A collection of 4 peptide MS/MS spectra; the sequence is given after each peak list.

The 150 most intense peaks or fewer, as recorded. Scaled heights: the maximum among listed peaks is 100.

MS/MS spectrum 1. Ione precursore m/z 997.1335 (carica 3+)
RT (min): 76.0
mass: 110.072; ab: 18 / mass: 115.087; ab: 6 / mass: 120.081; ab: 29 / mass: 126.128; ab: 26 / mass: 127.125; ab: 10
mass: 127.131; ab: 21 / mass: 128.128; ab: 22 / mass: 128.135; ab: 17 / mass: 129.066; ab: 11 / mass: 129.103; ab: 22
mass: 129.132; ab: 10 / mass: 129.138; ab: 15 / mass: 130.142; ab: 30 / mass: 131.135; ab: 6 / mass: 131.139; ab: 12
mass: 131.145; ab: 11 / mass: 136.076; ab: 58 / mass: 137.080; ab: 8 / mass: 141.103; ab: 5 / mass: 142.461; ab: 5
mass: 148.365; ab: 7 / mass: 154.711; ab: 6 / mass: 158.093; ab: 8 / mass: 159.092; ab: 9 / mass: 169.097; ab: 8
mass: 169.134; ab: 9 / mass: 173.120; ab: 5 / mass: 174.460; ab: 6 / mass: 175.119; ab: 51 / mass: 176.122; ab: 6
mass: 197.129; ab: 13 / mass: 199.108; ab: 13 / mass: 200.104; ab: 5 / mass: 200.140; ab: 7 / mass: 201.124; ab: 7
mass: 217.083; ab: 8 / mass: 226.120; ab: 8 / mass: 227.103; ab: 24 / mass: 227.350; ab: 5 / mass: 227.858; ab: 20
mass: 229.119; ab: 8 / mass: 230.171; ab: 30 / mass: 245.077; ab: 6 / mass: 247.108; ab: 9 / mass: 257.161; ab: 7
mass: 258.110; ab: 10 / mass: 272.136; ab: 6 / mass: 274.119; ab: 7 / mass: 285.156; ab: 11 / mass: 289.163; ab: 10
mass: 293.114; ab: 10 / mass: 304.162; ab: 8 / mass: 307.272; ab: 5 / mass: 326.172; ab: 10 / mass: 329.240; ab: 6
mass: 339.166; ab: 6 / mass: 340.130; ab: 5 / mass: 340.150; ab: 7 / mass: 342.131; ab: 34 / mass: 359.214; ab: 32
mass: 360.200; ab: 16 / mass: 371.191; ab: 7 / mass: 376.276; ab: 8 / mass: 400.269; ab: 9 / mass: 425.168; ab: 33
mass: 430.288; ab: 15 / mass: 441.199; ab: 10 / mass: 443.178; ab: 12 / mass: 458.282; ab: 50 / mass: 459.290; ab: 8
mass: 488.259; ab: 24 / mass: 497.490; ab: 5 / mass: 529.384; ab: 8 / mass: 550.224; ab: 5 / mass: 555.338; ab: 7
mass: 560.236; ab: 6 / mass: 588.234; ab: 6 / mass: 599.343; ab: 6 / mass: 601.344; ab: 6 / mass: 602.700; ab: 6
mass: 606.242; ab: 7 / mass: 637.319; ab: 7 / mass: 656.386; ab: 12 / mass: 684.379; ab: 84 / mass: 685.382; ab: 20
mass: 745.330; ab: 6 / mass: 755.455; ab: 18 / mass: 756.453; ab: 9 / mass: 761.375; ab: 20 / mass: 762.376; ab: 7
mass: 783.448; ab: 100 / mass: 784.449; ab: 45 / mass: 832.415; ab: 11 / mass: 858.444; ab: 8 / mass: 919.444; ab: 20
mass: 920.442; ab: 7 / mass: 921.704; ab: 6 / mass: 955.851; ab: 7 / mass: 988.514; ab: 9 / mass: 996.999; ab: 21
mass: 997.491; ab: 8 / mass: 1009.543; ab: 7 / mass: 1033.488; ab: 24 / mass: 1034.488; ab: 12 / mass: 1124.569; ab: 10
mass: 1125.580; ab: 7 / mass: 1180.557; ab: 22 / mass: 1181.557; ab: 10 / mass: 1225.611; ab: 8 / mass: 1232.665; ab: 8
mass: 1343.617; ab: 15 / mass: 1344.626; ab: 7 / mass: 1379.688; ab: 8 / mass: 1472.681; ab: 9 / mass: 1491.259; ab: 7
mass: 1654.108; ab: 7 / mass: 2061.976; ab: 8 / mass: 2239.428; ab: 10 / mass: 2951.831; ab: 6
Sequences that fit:
- (+229.16)-EVPEVPEDTYEQYFNSAC(+57.02)IQANR isolated at M+1	high, 95%
Ion assignments: y_1+ +R 175.12, y_2+ +N 289.16, y_3+ +A 360.20, y_4+ +Q 488.26, y_5+ +I 601.34, y_6+ +C(+57.02) 761.38, y_7+ +A 832.42, y_8+ +S 919.44, y_9+ +N 1033.49, y_10+ +F 1180.56, y_11+ +Y 1343.62, b_1+ +(+229.16)-E 359.21, b_2+ +V 458.28, b_3+ +P 555.34, b_4+ +E 684.38, b_5+ +V 783.45, b_7+ +PE 1009.54, b_8+ +D 1124.57, b_9+ +T 1225.61, y_1-NH3+ 158.09, y_2-NH3+ 272.14, a_2+ 430.29, a_4+ 656.39, a_5+ 755.46, internal VP-CO 169.13, internal VP 197.13, internal PE-CO 199.11, internal QA 200.10, internal EV-CO 201.12, internal DT 217.08, internal PE 227.10, internal EV 229.12, internal ED 245.08, internal EQ 258.11, internal YE 293.11, internal VPE 326.17, internal PED 342.13, internal VPED 441.20, internal PEDT 443.18, internal PEDTY 606.24, immonium F 120.08, immonium Y 136.08, cleaved tag 230.17, reporter 126.13, reporter 127.13, reporter 127.13, reporter 128.13, reporter 128.14, reporter 129.13, reporter 129.14, reporter 130.14, reporter 131.14, reporter 131.14, reporter 131.15, immonium Y 13C 137.08, y_1+ 13C 176.12, b_2+ 13C 459.29, b_4+ 13C 685.38, a_5+ 13C 756.45, y_6+ 13C 762.38, b_5+ 13C 784.45, y_8+ 13C 920.44, y_9+ 13C 1034.49, b_8+ 13C 1125.58, y_10+ 13C 1181.56, y_11+ 13C 1344.63

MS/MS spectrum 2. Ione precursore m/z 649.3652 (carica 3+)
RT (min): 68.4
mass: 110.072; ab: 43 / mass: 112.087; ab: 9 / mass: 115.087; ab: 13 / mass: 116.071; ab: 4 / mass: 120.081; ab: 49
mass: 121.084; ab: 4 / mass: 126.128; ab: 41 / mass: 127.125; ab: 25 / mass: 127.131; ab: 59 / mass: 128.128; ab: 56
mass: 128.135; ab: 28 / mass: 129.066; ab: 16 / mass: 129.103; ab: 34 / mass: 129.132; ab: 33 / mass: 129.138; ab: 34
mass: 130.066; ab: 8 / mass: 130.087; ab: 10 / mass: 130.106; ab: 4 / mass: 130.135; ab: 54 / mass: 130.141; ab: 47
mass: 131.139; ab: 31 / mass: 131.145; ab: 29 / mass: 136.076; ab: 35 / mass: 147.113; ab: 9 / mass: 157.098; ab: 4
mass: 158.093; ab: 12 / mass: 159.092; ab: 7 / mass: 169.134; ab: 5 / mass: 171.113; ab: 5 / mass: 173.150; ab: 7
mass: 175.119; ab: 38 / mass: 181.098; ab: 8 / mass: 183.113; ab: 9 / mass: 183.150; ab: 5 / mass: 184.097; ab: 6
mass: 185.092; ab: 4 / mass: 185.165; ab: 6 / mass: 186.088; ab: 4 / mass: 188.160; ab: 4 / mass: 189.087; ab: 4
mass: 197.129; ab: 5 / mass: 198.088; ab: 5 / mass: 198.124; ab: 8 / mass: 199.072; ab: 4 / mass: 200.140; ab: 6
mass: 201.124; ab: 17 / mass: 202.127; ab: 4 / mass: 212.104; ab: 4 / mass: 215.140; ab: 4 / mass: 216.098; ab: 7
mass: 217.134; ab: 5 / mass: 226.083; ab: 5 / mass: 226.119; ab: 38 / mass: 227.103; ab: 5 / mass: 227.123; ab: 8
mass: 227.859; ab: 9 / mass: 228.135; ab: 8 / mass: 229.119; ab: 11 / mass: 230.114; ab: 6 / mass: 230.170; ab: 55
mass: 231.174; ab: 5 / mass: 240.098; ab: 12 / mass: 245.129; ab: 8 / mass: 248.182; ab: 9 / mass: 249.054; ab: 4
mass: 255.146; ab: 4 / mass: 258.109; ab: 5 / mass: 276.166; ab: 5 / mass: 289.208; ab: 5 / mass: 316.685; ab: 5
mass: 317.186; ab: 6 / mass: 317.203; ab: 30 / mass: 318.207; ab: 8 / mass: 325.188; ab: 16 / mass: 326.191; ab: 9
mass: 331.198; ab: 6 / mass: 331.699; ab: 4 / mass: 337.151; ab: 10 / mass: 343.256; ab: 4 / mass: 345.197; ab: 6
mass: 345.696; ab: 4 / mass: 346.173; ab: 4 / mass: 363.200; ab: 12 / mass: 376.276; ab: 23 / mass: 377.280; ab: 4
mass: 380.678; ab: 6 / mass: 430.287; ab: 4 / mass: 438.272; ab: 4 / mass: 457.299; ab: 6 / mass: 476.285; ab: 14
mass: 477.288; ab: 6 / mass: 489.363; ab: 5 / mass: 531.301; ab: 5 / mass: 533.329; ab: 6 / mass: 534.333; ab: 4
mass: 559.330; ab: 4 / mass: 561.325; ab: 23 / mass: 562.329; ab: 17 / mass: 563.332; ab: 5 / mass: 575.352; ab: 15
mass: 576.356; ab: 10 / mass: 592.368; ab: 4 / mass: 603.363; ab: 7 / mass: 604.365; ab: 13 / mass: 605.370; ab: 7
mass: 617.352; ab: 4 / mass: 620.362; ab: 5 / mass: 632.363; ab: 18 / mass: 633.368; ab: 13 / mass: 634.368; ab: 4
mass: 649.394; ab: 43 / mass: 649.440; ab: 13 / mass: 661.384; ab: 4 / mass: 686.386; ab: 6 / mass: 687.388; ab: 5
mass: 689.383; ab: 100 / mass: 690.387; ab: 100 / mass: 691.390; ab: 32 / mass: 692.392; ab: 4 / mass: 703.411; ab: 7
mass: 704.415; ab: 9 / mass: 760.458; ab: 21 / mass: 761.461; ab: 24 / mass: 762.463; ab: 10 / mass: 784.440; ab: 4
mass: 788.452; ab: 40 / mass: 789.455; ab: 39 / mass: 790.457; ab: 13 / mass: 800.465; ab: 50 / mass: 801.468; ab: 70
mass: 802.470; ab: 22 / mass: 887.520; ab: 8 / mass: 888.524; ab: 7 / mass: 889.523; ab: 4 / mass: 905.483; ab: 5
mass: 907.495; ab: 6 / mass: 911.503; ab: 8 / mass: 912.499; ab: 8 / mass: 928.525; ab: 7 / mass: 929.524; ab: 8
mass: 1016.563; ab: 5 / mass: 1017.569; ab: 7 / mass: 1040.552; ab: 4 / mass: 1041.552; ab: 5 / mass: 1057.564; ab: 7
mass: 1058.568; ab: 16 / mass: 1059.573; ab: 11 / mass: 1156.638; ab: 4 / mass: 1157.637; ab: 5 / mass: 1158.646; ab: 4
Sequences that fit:
- (+229.16)-SPFAGVVEQPQVLSTR isolated at M+2	very high, 99%
Ion assignments: y_1+ +R 175.12, y_2+ +T 276.17, y_3+ +S 363.20, y_4+ +L 476.29, y_5+ +V 575.35, y_6+ +Q 703.41, y_7+ +P 800.47, y_8+ +Q 928.53, y_9+ +E 1057.56, y_10+ +V 1156.64, b_1+ +(+229.16)-S 317.20, b_3+ +PF 561.33, b_4+ +A 632.36, b_5+ +G 689.38, b_6+ +V 788.45, b_7+ +V 887.52, b_8+ +E 1016.56, y_1-NH3+ 158.09, y_3-NH3+ 346.17, y_6-NH3+ 686.39, y_8-NH3+ 911.50, a_1+ 289.21, a_3+ 533.33, a_4+ 604.37, a_5+ 661.38, a_6+ 760.46, internal AGV 228.14, internal PQV 325.19, internal PQVL 438.27, immonium R-NH3 112.09, immonium F 120.08, cleaved tag 230.17, reporter 126.13, reporter 127.13, reporter 127.13, reporter 128.13, reporter 128.14, reporter 129.13, reporter 129.14, reporter 130.14, reporter 130.14, reporter 131.14, reporter 131.15, immonium F 13C 121.08, cleaved tag 13C 231.17, b_1+ 13C 318.21, y_4+ 13C 477.29, a_3+ 13C 534.33, b_3+ 13C 562.33, b_3+ 13C2 563.33, y_5+ 13C 576.36, a_4+ 13C 605.37, b_4+ 13C 633.37, b_4+ 13C2 634.37, y_6-NH3+ 13C 687.39, b_5+ 13C 690.39, b_5+ 13C2 691.39, b_5+ 13C3 692.39, y_6+ 13C 704.42, a_6+ 13C 761.46, a_6+ 13C2 762.46, b_6+ 13C 789.46, b_6+ 13C2 790.46, y_7+ 13C 801.47, y_7+ 13C2 802.47, b_7+ 13C 888.52, b_7+ 13C2 889.52, y_8-NH3+ 13C 912.50, y_8+ 13C 929.52, b_8+ 13C 1017.57, y_9+ 13C 1058.57, y_9+ 13C2 1059.57, y_10+ 13C 1157.64, y_10+ 13C2 1158.65

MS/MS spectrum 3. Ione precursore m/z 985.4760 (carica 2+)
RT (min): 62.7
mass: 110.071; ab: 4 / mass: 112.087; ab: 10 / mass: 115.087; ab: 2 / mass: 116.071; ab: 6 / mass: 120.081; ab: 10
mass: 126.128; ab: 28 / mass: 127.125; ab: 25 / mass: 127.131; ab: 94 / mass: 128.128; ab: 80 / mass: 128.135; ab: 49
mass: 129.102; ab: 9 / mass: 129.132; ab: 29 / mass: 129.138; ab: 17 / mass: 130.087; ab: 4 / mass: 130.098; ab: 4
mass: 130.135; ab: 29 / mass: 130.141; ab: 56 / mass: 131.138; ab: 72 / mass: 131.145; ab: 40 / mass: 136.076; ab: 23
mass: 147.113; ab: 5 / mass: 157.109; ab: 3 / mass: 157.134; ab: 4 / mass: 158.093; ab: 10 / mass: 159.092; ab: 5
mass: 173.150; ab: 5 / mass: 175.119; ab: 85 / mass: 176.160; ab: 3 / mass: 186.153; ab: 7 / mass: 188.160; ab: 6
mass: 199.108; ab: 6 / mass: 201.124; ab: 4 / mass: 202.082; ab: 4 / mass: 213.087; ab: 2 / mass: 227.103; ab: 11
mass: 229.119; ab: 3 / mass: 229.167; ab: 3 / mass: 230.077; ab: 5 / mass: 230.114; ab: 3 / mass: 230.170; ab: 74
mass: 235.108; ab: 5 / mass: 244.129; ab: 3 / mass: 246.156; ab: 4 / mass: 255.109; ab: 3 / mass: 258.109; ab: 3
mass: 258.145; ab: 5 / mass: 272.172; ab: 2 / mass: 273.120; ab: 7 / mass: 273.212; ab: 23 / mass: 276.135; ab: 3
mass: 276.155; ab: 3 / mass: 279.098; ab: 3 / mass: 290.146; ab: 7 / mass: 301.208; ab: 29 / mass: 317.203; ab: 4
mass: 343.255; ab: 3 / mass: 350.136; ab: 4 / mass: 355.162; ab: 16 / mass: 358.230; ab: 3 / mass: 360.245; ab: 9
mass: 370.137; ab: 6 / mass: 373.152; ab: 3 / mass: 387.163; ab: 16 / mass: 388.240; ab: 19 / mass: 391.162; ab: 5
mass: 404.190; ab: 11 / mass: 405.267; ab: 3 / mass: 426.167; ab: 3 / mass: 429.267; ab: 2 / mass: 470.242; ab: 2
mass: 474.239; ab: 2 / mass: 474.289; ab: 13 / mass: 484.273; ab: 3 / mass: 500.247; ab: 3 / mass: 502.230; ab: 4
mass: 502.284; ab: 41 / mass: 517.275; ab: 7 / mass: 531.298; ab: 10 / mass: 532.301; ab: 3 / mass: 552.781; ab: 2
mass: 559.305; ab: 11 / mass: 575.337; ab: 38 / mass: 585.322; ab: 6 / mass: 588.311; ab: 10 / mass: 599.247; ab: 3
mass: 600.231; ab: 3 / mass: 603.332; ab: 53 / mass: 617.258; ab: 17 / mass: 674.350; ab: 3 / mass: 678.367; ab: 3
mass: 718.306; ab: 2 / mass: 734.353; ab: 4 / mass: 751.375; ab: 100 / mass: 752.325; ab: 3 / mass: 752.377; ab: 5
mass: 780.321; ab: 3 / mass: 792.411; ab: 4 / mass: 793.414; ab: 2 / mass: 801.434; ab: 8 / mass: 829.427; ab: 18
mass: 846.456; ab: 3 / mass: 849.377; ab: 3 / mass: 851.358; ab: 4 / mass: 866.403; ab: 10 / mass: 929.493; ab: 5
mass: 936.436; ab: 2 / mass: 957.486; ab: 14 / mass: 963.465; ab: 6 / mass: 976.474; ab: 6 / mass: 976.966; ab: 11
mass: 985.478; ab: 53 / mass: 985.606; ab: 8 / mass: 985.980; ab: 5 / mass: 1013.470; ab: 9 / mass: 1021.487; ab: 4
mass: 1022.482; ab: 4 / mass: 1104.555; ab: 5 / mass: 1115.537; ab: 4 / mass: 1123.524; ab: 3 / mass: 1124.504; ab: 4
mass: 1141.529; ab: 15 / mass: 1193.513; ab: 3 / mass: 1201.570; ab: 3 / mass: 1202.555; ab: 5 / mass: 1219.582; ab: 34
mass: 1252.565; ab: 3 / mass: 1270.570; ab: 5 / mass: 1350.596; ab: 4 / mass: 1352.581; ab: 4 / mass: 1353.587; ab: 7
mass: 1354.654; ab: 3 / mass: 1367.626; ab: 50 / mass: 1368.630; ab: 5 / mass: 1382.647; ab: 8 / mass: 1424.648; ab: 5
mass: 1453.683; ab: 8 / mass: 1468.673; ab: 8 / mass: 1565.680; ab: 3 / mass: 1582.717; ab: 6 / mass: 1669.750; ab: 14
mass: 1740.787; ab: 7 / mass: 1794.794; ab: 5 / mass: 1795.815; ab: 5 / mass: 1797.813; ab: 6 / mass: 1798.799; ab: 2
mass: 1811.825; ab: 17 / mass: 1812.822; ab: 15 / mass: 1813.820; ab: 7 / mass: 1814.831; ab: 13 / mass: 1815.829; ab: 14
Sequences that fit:
- (+229.16)-ASNTPEQFDYAINDR	very high, 99%
Ion assignments: y_1+ +R 175.12, y_2+ +D 290.15, y_3+ +N 404.19, y_4+ +I 517.28, y_5+ +A 588.31, y_6+ +Y 751.38, y_7+ +D 866.40, y_8+ +F 1013.47, y_9+ +Q 1141.53, y_10+ +E 1270.57, y_11+ +P 1367.63, y_12+ +T 1468.67, y_13+ +N 1582.72, y_14+ +S 1669.75, b_1+ +(+229.16)-A 301.21, b_2+ +S 388.24, b_3+ +N 502.28, b_4+ +T 603.33, b_6+ +PE 829.43, b_7+ +Q 957.49, b_8+ +F 1104.56, b_9+ +D 1219.58, b_10+ +Y 1382.65, b_11+ +A 1453.68, y_1-H2O+ 157.11, y_1-NH3+ 158.09, y_2-NH3+ 273.12, y_3-NH3+ 387.16, y_4-NH3+ 500.25, y_6-NH3+ 734.35, y_7-NH3+ 849.38, y_9-H2O+ 1123.52, y_9-NH3+ 1124.50, y_10-H2O+ 1252.57, y_11-NH3+ 1350.60, y_13-NH3+ 1565.68, b_3-H2O+ 484.27, b_4-H2O+ 585.32, b_9-H2O+ 1201.57, b_9-NH3+ 1202.56, a_1+ 273.21, a_2+ 360.25, a_3+ 474.29, a_4+ 575.34, a_6+ 801.43, a_7+ 929.49, a_10+ 1354.65, precursor-H2O++ 976.47, precursor-NH3++ 976.97, precursor++ 985.48, internal TP 199.11, internal SN 202.08, internal PE 227.10, internal ND 230.08, internal EQ-CO 230.11, internal YA 235.11, internal EQ 258.11, internal QF 276.14, internal DY 279.10, internal DYA 350.14, internal PEQ 355.16, internal QFD 391.16, internal FDY 426.17, internal PEQF 502.23, internal PEQFD 617.26, internal PEQFDY 780.32, immonium R-NH3 112.09, immonium F 120.08, immonium Y 136.08, cleaved tag 230.17, reporter 126.13, reporter 127.13, reporter 127.13, reporter 128.13, reporter 128.14, reporter 129.13, reporter 129.14, reporter 130.14, reporter 130.14, reporter 131.14, reporter 131.15, y_6+ 13C 752.38, precursor++ 13C 985.98, y_11+ 13C 1368.63

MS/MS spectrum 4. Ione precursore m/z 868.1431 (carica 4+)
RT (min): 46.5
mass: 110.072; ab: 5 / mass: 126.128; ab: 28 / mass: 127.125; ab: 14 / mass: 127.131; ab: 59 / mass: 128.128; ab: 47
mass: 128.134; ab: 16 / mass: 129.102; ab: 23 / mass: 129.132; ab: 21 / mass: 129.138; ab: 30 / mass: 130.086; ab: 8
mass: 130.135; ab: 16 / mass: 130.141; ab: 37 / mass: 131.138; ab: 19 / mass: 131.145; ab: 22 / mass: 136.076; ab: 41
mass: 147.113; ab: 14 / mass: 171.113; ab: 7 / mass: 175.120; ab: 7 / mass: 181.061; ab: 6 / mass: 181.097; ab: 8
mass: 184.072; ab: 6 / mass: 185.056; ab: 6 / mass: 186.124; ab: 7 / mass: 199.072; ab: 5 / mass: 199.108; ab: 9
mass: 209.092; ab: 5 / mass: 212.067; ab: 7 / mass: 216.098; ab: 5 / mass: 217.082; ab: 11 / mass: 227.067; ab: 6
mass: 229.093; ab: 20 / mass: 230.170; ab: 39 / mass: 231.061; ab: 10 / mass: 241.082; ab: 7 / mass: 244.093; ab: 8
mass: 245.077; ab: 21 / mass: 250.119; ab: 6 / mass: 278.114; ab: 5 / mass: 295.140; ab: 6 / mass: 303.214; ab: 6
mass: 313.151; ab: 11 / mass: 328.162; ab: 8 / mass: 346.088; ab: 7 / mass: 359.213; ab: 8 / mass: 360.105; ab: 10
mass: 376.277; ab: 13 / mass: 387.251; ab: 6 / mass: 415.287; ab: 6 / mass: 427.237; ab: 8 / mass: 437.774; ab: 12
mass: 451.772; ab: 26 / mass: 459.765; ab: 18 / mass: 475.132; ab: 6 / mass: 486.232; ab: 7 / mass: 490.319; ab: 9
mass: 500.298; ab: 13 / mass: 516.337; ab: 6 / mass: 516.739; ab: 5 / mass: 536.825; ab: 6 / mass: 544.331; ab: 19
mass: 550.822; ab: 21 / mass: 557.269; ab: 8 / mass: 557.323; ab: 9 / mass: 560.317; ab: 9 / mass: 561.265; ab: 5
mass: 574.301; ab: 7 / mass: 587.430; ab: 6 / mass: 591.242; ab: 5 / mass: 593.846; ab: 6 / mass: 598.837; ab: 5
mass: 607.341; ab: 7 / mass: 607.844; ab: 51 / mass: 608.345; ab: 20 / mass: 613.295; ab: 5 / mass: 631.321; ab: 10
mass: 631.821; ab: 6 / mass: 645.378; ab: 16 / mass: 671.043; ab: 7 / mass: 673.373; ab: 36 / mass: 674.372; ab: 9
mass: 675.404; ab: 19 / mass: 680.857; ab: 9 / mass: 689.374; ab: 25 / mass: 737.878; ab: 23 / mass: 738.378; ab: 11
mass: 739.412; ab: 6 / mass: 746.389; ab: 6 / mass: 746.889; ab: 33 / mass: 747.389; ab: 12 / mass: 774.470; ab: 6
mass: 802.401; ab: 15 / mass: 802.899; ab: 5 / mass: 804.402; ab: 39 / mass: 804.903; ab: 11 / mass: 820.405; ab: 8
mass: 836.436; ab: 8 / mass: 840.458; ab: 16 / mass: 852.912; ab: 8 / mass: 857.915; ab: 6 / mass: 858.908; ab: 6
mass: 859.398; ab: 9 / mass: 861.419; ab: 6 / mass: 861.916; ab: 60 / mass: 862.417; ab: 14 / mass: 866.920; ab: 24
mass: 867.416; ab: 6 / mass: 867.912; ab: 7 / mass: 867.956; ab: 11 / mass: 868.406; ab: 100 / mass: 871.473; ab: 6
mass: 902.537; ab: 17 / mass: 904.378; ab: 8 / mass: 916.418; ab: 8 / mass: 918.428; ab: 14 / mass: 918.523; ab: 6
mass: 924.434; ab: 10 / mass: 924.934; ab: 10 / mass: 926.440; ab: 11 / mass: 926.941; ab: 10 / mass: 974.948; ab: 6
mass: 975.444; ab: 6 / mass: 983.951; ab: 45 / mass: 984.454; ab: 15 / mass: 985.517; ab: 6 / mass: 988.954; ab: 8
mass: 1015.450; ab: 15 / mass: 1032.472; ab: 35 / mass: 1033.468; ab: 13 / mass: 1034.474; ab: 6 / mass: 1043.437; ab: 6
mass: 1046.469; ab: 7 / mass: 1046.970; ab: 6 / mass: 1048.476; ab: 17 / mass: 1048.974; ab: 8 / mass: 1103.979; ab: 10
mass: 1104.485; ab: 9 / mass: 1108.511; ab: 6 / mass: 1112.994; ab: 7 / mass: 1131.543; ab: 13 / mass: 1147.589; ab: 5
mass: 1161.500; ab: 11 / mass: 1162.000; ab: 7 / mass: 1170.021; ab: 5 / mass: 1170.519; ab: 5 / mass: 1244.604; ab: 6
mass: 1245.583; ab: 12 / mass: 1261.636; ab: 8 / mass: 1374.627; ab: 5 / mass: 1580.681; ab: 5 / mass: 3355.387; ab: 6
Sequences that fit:
- K(+229.16)GEEPTNYDDDEDEENVNNDEQERK(+229.16)	very high, 99%
Ion assignments: y_1+ +K(+229.16) 376.28, y_5+ 918.52, y_5++ 459.77, y_7+ +ND 1147.59, y_7++ 574.30, y_8+ +N 1261.64, y_8++ 631.32, y_9++ +V 680.86, y_10++ +N 737.88, y_11++ +E 802.40, y_13++ +DE 924.43, y_14++ +E 988.95, y_15++ +D 1046.47, y_16++ +D 1103.98, y_17++ +D 1161.50, b_2+ +K(+229.16)G 415.29, b_3+ +E 544.33, b_4+ +E 673.37, b_6+ +PT 871.47, b_7+ +N 985.52, y_8-NH3+ 1244.60, y_12-H2O++ 857.92, b_6-H2O++ 427.24, a_3+ 516.34, a_4+ 645.38, internal PTN-H2O 295.14, internal PTN 313.15, internal NVN 328.16, internal DDD 346.09, internal DDE 360.11, internal DDDE 475.13, internal PTNYD 591.24, immonium Y 136.08, cleaved tag 230.17, reporter 126.13, reporter 127.13, reporter 127.13, reporter 128.13, reporter 128.13, reporter 129.13, reporter 129.14, reporter 130.14, reporter 130.14, reporter 131.14, reporter 131.15, y_8++ 13C 631.82, b_4+ 13C 674.37, y_10++ 13C 738.38, y_11++ 13C 802.90, y_13++ 13C 924.93, y_15++ 13C 1046.97, y_16++ 13C 1104.49, y_17++ 13C 1162.00

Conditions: Species: Drosophila melanogaster. Conditions of this sample: extract: iPOND streptavidin pull-down of EdU-labelled nascent chromatin; multiplexed conditions: EdU pulse and thymidine chase replicates. Digestion of the proteins employed trypsin. Method used for fragmentation: HCD.